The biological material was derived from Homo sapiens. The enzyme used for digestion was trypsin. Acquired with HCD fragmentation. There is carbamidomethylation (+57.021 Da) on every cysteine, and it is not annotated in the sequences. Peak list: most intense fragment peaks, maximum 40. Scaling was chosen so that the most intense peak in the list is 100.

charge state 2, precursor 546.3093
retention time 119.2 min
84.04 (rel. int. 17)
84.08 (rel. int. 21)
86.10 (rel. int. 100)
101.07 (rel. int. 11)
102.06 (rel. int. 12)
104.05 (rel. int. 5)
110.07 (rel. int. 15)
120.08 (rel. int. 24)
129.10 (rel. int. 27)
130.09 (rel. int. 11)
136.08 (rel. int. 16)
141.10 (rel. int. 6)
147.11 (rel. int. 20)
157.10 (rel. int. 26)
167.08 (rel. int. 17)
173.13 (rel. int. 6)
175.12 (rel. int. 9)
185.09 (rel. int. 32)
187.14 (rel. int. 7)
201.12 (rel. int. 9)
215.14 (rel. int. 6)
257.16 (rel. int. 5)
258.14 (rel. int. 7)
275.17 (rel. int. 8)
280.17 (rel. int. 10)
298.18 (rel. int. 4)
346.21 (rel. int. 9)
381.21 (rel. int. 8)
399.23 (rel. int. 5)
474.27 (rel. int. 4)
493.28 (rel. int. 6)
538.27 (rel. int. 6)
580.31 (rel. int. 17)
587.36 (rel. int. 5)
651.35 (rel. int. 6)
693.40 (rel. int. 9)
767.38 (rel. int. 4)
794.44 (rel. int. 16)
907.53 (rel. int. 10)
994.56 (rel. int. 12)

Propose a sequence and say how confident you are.
PSLTISFAQK
Probability: 0.99

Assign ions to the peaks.
84.04 = immonium Q-NH3, 84.08 = immonium K-NH3, 86.10 = immonium L/I, 101.07 = immonium Q, 120.08 = immonium F, 129.10 = y1-H2O, 130.09 = y1-NH3, 147.11 = y1, 157.10 = a2, 167.08 = b2-H2O, 173.13 = internal SL-CO, 185.09 = b2, 187.14 = internal LT-CO, 201.12 = internal SL, 215.14 = internal LT, 257.16 = y2-H2O, 258.14 = y2-NH3, 275.17 = y2, 280.17 = b3-H2O, 298.18 = b3, 346.21 = y3, 381.21 = b4-H2O, 399.23 = b4, 493.28 = y4, 580.31 = y5, 693.40 = y6, 794.44 = y7, 907.53 = y8, 994.56 = y9

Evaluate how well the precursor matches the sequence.
Using the theoretical m/z of 546.3084, one obtains an error of +1.6 ppm.

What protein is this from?
TBC1 domain family member 2A (TBC1D2, Q9BYX2), residues 274 to 283.

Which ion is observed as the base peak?
The annotation at m/z 86.10 is immonium L/I, which stands for the immonium ion of leucine or isoleucine.